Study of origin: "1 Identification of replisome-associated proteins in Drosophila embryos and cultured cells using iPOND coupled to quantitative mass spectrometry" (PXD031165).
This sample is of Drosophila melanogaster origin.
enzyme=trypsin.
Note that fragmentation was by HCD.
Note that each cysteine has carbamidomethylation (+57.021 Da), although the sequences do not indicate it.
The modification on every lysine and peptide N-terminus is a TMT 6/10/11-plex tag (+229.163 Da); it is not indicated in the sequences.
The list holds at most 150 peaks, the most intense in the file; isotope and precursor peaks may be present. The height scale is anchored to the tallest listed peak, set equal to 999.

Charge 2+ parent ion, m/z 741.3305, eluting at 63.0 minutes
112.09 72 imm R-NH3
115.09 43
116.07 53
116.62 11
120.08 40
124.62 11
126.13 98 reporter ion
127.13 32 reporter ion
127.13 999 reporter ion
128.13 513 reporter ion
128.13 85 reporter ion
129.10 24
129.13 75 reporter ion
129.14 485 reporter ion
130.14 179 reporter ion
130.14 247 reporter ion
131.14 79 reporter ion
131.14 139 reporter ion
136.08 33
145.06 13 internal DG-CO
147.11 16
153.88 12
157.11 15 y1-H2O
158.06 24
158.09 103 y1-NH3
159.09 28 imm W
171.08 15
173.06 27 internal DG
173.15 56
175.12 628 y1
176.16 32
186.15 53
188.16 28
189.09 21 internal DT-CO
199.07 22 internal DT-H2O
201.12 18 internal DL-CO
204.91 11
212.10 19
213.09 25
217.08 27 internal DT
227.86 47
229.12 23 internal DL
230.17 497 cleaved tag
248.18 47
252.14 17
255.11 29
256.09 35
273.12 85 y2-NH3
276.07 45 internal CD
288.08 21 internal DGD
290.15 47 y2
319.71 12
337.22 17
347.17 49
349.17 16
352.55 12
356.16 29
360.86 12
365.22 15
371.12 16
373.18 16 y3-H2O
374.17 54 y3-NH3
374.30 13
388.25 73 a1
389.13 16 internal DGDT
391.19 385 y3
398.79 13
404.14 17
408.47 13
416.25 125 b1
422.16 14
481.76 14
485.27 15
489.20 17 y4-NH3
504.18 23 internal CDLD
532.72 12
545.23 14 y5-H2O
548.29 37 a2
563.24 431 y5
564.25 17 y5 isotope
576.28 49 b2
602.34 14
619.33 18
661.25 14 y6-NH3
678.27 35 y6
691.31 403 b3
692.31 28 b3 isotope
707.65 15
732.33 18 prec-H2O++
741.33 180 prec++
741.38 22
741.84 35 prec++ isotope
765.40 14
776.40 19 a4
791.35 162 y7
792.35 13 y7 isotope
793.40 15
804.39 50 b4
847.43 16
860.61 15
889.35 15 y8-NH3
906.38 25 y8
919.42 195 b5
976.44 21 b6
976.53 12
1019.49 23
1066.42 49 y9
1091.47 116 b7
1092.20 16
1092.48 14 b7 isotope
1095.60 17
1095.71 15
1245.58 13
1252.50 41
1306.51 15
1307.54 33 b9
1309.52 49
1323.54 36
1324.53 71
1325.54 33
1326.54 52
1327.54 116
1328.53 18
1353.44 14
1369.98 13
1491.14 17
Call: WCDLDGDTDR 0.99
Formula: C58[13C]4H93N16[15N]O23S
Calculated monoisotopic mass: 1480.6455 Da
Error: +0.6 ppm
Cleavages seen: 9 of 9
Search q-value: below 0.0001
From protein: RH45818p (SPARC, Q8SY75)
Species: Drosophila melanogaster
Observed mass: 1480.646 Da
Order taken from the database: none